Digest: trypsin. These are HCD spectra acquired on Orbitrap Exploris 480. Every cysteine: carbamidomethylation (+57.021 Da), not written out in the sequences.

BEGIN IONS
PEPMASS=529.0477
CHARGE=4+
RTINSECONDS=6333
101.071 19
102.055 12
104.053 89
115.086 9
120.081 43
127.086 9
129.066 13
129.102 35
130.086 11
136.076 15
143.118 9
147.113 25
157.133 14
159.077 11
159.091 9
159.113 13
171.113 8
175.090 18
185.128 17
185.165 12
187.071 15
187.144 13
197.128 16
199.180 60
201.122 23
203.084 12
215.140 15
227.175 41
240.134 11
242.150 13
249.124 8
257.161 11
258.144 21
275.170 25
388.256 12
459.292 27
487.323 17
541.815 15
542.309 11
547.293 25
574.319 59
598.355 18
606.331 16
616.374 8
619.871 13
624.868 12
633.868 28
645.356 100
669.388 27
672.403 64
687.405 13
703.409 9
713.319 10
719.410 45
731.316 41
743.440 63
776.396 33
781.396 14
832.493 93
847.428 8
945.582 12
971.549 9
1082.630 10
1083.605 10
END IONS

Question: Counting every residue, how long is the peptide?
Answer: Residue count: 19.

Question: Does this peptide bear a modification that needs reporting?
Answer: The answer is no.

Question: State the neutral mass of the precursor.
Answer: 2112.162 Da. Working: subtract the proton mass 1.00728 from the m/z, then multiply by 4.

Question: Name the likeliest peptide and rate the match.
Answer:
#1 EKVIDREIVLAAMADAIQK (confidence 0.99)

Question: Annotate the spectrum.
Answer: 645.356 is y6; 104.053 is Imm-M; 574.319 is y5; 129.102 is y1-H2O; 776.396 is y7; 633.868 is b11^2+; 459.292 is y4; 669.388 is b12^2+; 147.113 is y1; 275.170 is y2; 258.144 is b2; 101.071 is Imm-Q; 598.355 is b10^2+; 541.815 is b9^2+; 102.055 is a1; 624.868 is b11-H2O^2+; 388.256 is y3; 240.134 is b2-H2O; 130.086 is y1-NH3; 257.161 is y2-H2O; 1082.630 is b9; 847.428 is y8
Probably mixed in: AGGSTLEDIAGQLNLK, 3+, precursor 529.62. Ions: 129.066 is b2; 487.323 is y4; 672.403 is y6; 731.316 is b8; 743.440 is y7; 971.549 is y9